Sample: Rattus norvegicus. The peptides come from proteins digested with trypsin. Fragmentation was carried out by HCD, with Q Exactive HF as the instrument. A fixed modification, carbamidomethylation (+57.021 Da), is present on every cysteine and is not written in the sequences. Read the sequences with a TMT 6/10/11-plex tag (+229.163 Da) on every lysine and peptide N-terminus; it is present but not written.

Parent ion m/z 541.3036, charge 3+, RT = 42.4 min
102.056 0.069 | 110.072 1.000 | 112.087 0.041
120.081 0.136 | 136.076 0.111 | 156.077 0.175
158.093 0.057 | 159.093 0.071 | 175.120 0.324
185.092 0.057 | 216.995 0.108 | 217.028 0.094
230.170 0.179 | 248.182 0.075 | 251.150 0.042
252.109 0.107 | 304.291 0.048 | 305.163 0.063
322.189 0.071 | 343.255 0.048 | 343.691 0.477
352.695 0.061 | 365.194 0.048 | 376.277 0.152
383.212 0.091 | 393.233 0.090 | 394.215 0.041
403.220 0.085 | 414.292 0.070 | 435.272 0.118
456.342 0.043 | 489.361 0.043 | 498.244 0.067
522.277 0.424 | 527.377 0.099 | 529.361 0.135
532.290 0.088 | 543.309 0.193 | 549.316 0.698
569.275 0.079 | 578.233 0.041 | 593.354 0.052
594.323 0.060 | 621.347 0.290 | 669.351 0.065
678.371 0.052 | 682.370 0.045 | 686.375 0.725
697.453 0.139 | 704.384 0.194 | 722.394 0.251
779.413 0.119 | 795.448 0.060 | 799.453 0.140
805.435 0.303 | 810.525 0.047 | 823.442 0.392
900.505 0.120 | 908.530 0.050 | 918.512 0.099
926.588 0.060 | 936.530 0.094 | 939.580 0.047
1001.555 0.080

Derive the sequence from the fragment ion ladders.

The precursor ion (m/z 541.3036, charge 3+) has a neutral mass of 1620.889 Da.

y ladder, read from the C-terminal end, beginning with water plus a proton (19.018):
y1 175.120: +156.102 = R
y2 322.189: +147.069 = F
y3 435.272: +113.083 = L/I
y4 549.316: +114.044 = N
y5 686.375: +137.059 = H
y6 799.453: +113.078 = L/I
y7 900.505: +101.052 = T
y8 1001.555: +101.050 = T
Gap from the last y ion to MH+: 620.34 = residues not identified by this step

Here is the b series, read from the N-terminus and starting from a proton (1.007):
b1 393.233: +392.226 = Y with the terminal +229.16
b2 522.277: +129.044 = E
b3 621.347: +99.070 = V
b4 722.394: +101.047 = T
b5 823.442: +101.048 = T
b6 936.530: +113.088 = L/I

Match: YEVTTIHNLFR, calculated mass 1620.883 Da. The ladders do not distinguish L from I.

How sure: 99%
What each peak is:
110.072 → immonium H
686.375 → y5+
549.316 → y4+
343.691 → y5++
522.277 → b2+
823.442 → b5+
175.120 → y1+
805.435 → b5-H2O+
621.347 → b3+
722.394 → b4+
704.384 → b4-H2O+
230.170 → intact tag
799.453 → y6+
120.081 → immonium F
900.505 → y7+
435.272 → y3+
136.076 → immonium Y
252.109 → int. HN
918.512 → b6-H2O+
936.530 → b6+
393.233 → b1+
532.290 → y4-NH3+
1001.555 → y8+
322.189 → y2+
102.056 → immonium E
669.351 → y5-NH3+
305.163 → y2-NH3+
795.448 → a5+
594.323 → b8++
158.093 → y1-NH3+
593.354 → a3+
908.530 → a6+
365.194 → int. IHN
251.150 → int. IH
112.087 → immonium R-NH3